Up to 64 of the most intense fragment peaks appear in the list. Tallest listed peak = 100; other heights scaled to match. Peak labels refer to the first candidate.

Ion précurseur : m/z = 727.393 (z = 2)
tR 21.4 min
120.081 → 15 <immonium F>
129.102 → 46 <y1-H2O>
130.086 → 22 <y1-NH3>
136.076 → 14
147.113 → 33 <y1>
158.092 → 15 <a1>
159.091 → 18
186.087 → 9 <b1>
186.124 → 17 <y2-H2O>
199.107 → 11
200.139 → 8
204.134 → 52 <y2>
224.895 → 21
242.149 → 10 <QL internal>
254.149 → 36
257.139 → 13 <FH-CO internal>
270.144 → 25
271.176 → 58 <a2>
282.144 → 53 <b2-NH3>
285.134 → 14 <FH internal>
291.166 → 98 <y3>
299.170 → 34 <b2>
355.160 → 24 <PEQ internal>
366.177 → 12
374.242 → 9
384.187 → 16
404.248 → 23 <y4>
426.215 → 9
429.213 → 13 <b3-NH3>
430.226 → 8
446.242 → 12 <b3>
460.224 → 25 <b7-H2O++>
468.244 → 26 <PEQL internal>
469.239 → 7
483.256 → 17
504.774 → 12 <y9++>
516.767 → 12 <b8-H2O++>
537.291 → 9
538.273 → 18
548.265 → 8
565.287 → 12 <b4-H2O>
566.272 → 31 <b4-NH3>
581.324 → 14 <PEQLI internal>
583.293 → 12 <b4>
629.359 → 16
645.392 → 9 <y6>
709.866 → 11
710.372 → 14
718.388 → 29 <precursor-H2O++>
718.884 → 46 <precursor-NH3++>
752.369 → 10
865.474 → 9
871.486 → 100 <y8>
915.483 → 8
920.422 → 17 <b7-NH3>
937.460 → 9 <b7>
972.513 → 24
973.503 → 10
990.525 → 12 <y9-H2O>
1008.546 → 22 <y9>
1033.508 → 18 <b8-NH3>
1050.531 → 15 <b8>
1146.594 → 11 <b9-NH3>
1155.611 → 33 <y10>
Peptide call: [+57.0215]-QLFHPEQLISGK
ID confidence: 0.45
Neutral mass: 1452.771 Da

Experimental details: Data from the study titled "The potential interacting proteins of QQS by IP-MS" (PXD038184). The biological source of the sample is Arabidopsis thaliana. Sample details: material: anthers; time: flower stage 12-15; extract: immunoprecipitate. Protease for the digest: trypsin. Acquisition details: instrument LTQ, fragmentation HCD.